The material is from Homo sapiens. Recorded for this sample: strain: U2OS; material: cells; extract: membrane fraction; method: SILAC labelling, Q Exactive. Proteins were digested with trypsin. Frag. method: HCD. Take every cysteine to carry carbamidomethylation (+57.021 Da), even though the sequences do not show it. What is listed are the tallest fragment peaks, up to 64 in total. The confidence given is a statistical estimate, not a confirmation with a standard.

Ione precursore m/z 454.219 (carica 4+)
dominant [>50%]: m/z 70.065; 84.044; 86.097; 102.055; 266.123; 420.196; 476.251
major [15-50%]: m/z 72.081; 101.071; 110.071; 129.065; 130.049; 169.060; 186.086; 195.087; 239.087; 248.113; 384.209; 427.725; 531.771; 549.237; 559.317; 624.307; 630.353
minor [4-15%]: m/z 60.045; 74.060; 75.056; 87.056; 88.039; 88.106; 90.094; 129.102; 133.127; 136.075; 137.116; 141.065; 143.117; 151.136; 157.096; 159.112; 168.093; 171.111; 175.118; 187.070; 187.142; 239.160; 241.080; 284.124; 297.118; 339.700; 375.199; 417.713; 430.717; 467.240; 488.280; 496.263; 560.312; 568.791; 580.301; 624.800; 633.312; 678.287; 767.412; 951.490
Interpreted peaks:
102.055 immonium E
476.251 y9++
70.065 immonium P
266.123 b3
84.044 immonium E-H2O
86.097 immonium L/I
420.196 b5
110.071 immonium H
549.237 b6
384.209 y7++
186.086 internal-GQ
630.353 y6
101.071 immonium Q
531.771 y10-NH3++
559.317 y5
195.087 b2
248.113 b3-H2O
169.060 internal-GE-H2O
427.725 y8++
129.065 internal-GA
624.307 y12-H2O++
175.118 y1
568.791 y11++
375.199 y3
187.070 internal-GE
488.280 y4
678.287 b7
767.412 y7
60.045 immonium S
624.800 y12-NH3++
284.124 internal-PGE
633.312 y12++
951.490 y9
ID: HGAPGEEGQPSHAALAER
Match confidence: near certain, 99%
Mods: none
Molecular formula: C75H116N26O27
Theoretical neutral mass: 1812.8503 Da
Protein match: Speckle targeted PIP5K1A-regulated poly(A) polymerase (TUT1, Q9H6E5)
Protein positions: 721-738
Species: Homo sapiens
Order taken from the database: H1-G2, P4-G5, G8-Q9, A16-E17